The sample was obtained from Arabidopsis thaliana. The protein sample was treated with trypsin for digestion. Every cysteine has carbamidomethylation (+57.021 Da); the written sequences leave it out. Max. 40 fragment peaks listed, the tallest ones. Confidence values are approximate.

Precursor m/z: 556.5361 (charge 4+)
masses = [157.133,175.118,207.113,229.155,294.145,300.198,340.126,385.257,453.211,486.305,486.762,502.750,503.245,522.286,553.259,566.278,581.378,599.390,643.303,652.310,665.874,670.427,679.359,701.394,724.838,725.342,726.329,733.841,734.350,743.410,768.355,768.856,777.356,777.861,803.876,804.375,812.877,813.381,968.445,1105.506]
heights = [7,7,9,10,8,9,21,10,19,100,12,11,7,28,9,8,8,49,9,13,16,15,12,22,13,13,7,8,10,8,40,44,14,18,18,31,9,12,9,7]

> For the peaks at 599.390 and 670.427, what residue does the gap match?
The peaks are 71.037 apart, matching alanine (A) with residue mass 71.037.

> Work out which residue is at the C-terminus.
It is leucine or isoleucine (L/I).

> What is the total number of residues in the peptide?
It has 19 residues.

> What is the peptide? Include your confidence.
#1 DSHIWSIEHPTYSALTRPL [secure, 99%]

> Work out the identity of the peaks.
[(229.155, "y2"), (300.198, "y5++"), (340.126, "b3"), (385.257, "y3"), (453.211, "b4"), (486.305, "y4"), (553.259, "b9++"), (581.378, "y5-H2O"), (599.390, "y5"), (643.303, "b11-H2O++"), (652.310, "b11++"), (670.427, "y6"), (724.838, "b12-H2O++"), (725.342, "b12-H2O++ iso1"), (726.329, "b6"), (733.841, "b12++"), (768.355, "b13-H2O++"), (768.856, "b13-H2O++ iso1"), (777.356, "b13++"), (777.861, "b13++ iso1"), (803.876, "b14-H2O++"), (804.375, "b14-H2O++ iso1"), (812.877, "b14++"), (813.381, "b14++ iso1"), (968.445, "b8"), (1105.506, "b9")]

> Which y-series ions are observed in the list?
y2, y3, y4, y5 and y6.

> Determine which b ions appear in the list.
b3, b4, b6, b8, b9, b11, b12, b13 and b14.